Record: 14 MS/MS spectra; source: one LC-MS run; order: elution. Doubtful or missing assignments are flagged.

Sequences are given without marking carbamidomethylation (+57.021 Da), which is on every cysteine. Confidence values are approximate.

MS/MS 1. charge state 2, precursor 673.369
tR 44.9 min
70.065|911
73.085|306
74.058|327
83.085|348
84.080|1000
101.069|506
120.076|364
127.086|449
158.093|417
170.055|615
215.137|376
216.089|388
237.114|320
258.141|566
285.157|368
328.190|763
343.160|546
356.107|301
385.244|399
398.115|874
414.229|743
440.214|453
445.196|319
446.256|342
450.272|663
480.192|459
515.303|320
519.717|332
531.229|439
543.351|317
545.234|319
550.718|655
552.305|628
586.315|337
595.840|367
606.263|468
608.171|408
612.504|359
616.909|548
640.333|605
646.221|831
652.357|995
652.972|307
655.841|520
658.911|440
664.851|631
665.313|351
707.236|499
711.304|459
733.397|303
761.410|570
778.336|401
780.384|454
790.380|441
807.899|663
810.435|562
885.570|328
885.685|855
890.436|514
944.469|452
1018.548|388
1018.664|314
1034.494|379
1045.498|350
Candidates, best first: unknown
Precursor neutral mass: 1344.723 Da

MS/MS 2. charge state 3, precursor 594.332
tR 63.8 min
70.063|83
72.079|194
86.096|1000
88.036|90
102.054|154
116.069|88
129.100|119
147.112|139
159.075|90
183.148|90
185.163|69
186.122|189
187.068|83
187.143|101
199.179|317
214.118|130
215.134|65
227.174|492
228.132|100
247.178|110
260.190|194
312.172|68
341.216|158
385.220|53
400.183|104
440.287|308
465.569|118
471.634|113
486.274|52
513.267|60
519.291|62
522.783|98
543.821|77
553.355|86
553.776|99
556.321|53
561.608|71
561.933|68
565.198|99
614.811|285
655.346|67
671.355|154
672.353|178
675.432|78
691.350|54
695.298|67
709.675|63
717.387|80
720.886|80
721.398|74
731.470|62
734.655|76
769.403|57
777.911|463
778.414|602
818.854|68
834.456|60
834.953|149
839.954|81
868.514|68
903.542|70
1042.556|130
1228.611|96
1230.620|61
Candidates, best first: unidentified
Precursor neutral mass: 1779.974 Da

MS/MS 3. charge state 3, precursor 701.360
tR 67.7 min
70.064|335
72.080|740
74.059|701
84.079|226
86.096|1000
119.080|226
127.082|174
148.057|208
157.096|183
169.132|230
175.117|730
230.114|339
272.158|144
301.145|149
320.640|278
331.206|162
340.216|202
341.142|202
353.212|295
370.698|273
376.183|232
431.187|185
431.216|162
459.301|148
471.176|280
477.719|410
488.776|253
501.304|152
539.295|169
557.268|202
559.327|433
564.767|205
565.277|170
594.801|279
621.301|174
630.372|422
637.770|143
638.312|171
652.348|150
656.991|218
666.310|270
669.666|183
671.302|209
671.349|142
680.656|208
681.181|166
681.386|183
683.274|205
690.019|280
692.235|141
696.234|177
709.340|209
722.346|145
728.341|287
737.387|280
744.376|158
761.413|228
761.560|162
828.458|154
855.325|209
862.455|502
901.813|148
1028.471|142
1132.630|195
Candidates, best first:
* TQSNPENTVGVLTMAGK[Carbamyl]GVR (low)
Precursor neutral mass: 2101.058 Da
Fragment assignments:
* 70.064 = imm P
* 72.080 = imm V
* 74.059 = a1
* 86.096 = imm L/I
* 175.117 = y1
* 230.114 = b2
* 331.206 = y3
* 341.142 = internal NPE
* 431.187 = b4
* 559.327 = y5
* 630.372 = y6
* 744.376 = y7-NH3
* 761.413 = y7
* 862.455 = y8
* 1028.471 = b10

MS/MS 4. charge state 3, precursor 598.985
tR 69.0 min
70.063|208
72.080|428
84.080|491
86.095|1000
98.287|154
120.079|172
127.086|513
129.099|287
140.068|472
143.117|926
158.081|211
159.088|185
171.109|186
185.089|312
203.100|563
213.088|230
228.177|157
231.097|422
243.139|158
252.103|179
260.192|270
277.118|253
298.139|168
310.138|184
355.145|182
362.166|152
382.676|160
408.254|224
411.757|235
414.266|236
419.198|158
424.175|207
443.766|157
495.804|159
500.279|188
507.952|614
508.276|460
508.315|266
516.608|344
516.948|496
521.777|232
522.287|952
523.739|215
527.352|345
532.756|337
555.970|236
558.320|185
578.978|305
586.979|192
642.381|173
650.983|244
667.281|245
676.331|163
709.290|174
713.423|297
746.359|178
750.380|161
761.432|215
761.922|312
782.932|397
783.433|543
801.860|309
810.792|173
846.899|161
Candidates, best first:
* ETPEAHVFK[Carbamyl]ADLPGLK (low)
Precursor neutral mass: 1793.933 Da
Fragment assignments:
* 70.063 = imm P
* 72.080 = imm V
* 84.080 = imm K-NH3
* 86.095 = imm L/I
* 120.079 = imm F
* 203.100 = a2
* 213.088 = b2-H2O
* 231.097 = b2
* 260.192 = y2
* 298.139 = internal PEA
* 310.138 = b3-H2O
* 382.676 = b7++
* 414.266 = y4
* 522.287 = y14+++
* 527.352 = y5
* 532.756 = b9-H2O++
* 555.970 = y15+++
* 642.381 = y6
* 713.423 = y7
* 746.359 = b7-H2O
* 782.932 = y14++
* 783.433 = y14++ isotope

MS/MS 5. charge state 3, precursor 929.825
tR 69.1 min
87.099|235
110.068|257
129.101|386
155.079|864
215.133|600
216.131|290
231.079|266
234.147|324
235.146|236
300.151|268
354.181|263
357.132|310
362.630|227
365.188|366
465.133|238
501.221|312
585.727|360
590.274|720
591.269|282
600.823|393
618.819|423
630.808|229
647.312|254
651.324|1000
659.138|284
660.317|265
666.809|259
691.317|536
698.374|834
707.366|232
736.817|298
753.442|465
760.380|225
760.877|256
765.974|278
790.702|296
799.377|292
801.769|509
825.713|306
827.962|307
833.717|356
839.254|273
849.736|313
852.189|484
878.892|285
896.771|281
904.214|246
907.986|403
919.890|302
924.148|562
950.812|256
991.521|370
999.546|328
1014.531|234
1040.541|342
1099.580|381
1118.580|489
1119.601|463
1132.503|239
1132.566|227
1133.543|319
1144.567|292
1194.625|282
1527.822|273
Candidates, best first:
* ALN[Deamidated]DHHVLLEGTLLKPNMVTPGSDSK (medium)
Precursor neutral mass: 2786.453 Da
Fragment assignments:
* 110.068 = imm H
* 129.101 = y1-H2O
* 216.131 = y2-H2O
* 234.147 = y2
* 300.151 = b3
* 590.274 = y6
* 630.808 = y12++
* 651.324 = b12++
* 691.317 = y7
* 924.148 = precursor-NH3+++
* 991.521 = y19-H2O++
* 999.546 = b18++
* 1014.531 = b9
* 1040.541 = b19-NH3++
* 1099.580 = b20++
* 1118.580 = y21++
* 1132.503 = y11
* 1527.822 = b14

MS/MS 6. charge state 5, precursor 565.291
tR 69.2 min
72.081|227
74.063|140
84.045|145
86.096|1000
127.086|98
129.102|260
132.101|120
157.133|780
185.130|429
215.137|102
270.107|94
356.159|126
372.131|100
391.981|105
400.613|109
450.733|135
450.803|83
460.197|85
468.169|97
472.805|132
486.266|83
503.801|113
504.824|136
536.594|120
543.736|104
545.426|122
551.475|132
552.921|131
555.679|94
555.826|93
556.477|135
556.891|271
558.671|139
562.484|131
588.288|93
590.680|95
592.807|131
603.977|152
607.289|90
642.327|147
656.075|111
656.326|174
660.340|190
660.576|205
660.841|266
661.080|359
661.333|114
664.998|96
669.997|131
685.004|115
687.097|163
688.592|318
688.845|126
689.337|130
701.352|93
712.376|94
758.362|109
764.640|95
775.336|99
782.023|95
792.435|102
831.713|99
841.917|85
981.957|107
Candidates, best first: unknown
Precursor neutral mass: 2821.419 Da

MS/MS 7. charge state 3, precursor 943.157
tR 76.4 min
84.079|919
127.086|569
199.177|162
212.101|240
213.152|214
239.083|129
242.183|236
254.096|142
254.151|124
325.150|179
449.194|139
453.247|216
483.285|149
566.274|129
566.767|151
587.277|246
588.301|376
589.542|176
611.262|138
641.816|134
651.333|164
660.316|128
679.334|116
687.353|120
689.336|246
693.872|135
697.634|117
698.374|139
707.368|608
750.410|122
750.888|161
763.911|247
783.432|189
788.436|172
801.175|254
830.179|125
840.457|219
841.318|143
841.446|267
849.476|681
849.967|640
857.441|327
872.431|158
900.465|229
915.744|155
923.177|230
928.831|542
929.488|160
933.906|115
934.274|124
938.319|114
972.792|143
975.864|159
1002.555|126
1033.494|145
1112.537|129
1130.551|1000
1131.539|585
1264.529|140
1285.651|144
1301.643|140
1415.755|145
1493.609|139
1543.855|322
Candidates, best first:
* ALNDHHVLLEGTLLK[Carbamyl]PNMVTPGSEAK (low)
Precursor neutral mass: 2826.449 Da
Fragment assignments:
* 588.301 = y6
* 651.333 = y12++
* 689.336 = y7
* 698.374 = b13-H2O++
* 707.368 = b13++
* 763.911 = b14++
* 840.457 = b15-H2O++
* 849.476 = b15++
* 900.465 = b8
* 1033.494 = y10
* 1112.537 = y11-H2O
* 1130.551 = y11
* 1301.643 = y12

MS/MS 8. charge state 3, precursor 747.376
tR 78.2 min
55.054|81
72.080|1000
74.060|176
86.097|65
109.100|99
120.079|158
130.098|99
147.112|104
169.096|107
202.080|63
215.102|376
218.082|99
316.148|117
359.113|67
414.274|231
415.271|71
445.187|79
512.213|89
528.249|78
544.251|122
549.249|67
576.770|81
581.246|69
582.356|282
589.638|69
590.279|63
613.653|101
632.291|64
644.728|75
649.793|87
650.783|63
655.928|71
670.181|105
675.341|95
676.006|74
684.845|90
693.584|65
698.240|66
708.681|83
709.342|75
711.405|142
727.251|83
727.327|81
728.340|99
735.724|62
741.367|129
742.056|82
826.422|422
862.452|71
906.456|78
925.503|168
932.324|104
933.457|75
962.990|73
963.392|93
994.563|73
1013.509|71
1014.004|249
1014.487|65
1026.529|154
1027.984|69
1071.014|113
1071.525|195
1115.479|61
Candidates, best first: unassigned
Precursor neutral mass: 2239.106 Da

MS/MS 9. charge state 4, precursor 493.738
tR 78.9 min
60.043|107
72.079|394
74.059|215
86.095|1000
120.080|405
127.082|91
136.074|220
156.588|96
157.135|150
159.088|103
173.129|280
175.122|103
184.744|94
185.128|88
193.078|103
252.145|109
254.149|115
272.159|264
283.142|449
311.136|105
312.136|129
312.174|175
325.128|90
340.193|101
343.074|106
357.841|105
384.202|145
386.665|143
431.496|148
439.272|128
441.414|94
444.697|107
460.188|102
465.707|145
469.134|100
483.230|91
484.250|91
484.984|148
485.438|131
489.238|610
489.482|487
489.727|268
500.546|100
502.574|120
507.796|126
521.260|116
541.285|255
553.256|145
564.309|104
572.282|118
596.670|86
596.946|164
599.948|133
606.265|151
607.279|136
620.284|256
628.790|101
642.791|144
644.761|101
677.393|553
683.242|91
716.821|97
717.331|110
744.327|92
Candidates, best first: unknown
Precursor neutral mass: 1970.923 Da

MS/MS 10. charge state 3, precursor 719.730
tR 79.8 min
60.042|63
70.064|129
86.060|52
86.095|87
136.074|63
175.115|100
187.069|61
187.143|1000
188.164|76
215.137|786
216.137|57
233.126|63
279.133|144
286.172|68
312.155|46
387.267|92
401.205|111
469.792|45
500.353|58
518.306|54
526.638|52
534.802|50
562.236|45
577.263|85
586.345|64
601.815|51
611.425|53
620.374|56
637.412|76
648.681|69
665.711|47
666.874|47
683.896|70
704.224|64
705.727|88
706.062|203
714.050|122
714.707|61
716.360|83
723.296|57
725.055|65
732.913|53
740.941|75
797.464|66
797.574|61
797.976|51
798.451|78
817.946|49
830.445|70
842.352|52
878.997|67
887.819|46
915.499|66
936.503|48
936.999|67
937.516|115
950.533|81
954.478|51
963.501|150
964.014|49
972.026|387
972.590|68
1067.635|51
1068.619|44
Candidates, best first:
* TLADYNIQK[Carbamyl]ESTLHLVLR (fairly high)
Formula: C95H157N27O30
Calculated mass: 2156.1590 Da
Intensity explained: 53%
Precursor neutral mass: 2156.168 Da
Residues whose order the peaks leave open: T1-L2, N6-I7, Q8-K9, S11-L13, V16-R18
Fragment assignments:
* 86.095 = imm L/I
* 136.074 = imm Y
* 187.069 = internal AD
* 187.143 = a2
* 215.137 = b2
* 286.172 = b3
* 387.267 = y3
* 401.205 = b4
* 469.792 = y8++
* 500.353 = y4
* 637.412 = y5
* 683.896 = y11++
* 714.050 = precursor-NH3+++
* 797.464 = y13++
* 878.997 = y14++
* 936.503 = y15++
* 936.999 = y15++ isotope
* 963.501 = y16-NH3++
* 972.026 = y16++
* 1067.635 = y9

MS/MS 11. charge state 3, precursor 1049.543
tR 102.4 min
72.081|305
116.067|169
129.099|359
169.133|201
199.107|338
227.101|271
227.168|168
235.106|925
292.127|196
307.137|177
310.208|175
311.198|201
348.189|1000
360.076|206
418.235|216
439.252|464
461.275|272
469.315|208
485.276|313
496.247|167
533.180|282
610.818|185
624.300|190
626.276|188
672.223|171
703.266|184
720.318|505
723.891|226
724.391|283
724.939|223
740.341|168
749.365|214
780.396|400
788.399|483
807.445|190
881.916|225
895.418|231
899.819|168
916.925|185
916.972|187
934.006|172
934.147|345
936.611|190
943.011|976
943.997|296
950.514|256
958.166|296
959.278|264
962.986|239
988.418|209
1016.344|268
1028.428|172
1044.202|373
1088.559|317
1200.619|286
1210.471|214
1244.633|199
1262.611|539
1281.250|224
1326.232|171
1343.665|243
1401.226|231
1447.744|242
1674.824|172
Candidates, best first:
* YAIICQENGLVPIVEPEILVDGPHDIS[Formyl]K (very low)
Precursor neutral mass: 3145.607 Da
Fragment assignments:
* 72.081 = imm V
* 235.106 = b2
* 348.189 = b3
* 461.275 = b4
* 749.365 = b6
* 1343.665 = y24++
* 1447.744 = y13

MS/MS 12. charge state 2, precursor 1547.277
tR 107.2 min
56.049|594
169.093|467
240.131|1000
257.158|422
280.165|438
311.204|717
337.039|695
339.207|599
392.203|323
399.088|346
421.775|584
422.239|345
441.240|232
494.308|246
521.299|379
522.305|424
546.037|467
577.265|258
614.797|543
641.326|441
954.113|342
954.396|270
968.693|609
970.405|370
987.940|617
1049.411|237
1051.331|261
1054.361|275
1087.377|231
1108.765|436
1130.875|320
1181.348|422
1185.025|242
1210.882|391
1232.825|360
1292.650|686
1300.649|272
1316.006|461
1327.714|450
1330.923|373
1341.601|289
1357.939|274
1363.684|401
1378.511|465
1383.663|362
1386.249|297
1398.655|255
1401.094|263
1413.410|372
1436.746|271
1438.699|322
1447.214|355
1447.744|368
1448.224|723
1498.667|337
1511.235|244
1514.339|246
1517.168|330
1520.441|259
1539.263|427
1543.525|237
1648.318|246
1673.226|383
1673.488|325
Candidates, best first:
* TVPAAVPAIVFLSGGQSEEEATLNLNAMNK with a sodium ion in place of a proton (+21.982 Da) (unlocalised) (low)
Precursor neutral mass: 3092.539 Da
Fragment assignments:
* 280.165 = b3-H2O
* 392.203 = y3
* 422.239 = b5-H2O
* 521.299 = b6-H2O
* 577.265 = y5
* 1438.699 = y28-NH3++
* 1447.214 = y28++
* 1498.667 = y13

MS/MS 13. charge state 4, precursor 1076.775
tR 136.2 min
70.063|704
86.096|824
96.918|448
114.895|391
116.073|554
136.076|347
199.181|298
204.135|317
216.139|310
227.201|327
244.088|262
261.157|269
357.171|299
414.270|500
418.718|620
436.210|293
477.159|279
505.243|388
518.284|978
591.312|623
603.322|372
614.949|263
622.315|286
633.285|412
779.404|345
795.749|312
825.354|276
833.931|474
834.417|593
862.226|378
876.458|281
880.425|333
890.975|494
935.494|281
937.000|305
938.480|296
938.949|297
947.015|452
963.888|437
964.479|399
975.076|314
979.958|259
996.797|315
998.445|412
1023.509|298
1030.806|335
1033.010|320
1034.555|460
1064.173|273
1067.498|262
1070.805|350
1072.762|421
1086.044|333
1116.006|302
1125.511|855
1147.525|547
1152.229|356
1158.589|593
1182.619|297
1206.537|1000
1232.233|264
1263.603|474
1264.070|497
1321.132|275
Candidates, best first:
* AAIRDPDPVVFLENELLYGESFPVSAEALDSSFCLPIGK with a calcium ion in place of two protons (+37.947 Da) (unlocalised) (low)
Precursor neutral mass: 4303.071 Da
Fragment assignments:
* 70.063 = imm P
* 86.096 = imm L/I
* 136.076 = imm Y
* 204.135 = y2
* 414.270 = y4
* 418.718 = b8++
* 591.312 = b11++
* 833.931 = b15++
* 935.494 = b9
* 938.480 = b17-NH3++
* 947.015 = b17++
* 1034.555 = b10
* 1116.006 = y21-H2O++
* 1206.537 = y22++

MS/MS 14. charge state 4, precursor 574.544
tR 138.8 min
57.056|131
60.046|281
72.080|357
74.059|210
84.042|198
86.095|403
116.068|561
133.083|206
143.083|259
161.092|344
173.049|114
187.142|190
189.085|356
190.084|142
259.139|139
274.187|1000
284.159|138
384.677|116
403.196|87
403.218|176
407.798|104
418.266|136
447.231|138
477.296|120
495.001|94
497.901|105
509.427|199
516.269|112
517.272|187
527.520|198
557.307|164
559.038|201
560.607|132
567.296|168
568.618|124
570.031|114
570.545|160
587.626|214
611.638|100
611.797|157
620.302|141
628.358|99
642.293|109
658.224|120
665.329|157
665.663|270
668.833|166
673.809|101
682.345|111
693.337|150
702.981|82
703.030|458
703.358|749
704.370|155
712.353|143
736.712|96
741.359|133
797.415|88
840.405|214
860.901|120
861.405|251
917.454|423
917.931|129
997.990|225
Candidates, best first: no peptide assigned
Precursor neutral mass: 2294.147 Da

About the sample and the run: The sample was taken from Morus alba. Experimental condition: material: suspension culture cells; extract: total protein, phenol extraction, tryptic digest. The protein sample was treated with trypsin for digestion. Fragmentation: CID; instrument: 6550 iFunnel Q-TOF LC/MS.